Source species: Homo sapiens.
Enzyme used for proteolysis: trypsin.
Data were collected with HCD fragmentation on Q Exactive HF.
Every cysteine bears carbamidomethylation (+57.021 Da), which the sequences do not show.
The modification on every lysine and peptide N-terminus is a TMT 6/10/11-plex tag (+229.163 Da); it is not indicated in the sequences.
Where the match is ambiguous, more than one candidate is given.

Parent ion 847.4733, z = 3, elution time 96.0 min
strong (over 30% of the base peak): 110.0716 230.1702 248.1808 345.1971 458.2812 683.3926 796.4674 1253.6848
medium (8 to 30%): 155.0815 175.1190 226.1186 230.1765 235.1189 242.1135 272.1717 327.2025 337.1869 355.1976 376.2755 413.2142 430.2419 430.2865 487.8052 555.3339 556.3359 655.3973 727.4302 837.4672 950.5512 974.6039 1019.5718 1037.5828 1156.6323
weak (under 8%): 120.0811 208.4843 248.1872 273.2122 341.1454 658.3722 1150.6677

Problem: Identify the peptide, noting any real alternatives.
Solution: DIPQPGLSLHPSSSVPVGLPTGR
Estimated confidence: 99%
Other possibilities: none

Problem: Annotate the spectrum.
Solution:
imm H 110.0716
b4 683.3926
y13 1253.6848
b2 458.2812
whole tag 230.1702
b1 345.1971
y8 796.4674
int PG 155.0815
b6 837.4672
b8 1037.5828
int HP 235.1189
int PGLS 355.1976
y1 175.1190
a2 430.2865
int PQ 226.1186
b8-H2O 1019.5718
a4 655.3973
y12 1156.6323
b7 950.5512
y4 430.2419
b3 555.3339
y4-NH3 413.2142
b9 1150.6677

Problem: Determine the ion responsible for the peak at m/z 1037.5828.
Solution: For m/z 1037.5828, the assignment is b8: the first 8 residues (DIPQPGLS), charge 1+.